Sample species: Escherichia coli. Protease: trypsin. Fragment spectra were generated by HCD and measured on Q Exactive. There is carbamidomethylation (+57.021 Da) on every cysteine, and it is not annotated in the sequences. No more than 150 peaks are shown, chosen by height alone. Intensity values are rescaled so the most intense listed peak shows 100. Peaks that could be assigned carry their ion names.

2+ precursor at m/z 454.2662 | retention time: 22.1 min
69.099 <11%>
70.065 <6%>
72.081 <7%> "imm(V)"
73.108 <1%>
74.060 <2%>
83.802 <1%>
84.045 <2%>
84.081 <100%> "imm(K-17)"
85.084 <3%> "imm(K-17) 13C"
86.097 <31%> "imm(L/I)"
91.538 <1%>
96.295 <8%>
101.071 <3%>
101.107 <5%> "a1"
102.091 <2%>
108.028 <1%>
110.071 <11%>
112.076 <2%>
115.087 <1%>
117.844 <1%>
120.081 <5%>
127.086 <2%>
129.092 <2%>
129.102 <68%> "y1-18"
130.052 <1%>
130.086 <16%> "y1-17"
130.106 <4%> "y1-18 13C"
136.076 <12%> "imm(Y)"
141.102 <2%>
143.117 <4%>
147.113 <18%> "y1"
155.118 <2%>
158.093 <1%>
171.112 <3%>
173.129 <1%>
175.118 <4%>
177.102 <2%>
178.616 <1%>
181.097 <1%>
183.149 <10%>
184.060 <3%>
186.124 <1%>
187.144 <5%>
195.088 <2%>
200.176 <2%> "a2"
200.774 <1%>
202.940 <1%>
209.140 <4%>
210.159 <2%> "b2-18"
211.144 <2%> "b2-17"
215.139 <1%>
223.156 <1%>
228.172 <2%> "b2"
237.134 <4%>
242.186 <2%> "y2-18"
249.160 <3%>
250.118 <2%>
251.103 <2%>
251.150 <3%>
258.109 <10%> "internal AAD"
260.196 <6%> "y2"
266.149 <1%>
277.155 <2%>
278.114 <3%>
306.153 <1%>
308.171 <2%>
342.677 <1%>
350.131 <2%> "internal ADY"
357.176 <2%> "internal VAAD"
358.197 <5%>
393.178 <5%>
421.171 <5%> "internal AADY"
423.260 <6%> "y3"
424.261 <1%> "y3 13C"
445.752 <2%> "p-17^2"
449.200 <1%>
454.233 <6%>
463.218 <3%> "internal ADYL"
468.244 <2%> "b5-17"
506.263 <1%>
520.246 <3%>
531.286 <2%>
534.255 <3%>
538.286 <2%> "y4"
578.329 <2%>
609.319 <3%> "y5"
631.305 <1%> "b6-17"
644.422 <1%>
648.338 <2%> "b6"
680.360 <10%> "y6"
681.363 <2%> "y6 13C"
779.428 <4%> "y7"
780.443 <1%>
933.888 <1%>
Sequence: KVAADYLK (high)
Modified residues: none; Calculated monoisotopic mass: 906.5175 Da; Mass error: +0.4 ppm; Explained intensity: 66%; Backbone bonds with an ion: 7 of 7; Observed mass: 906.518 Da; Residues the ladder does not order: none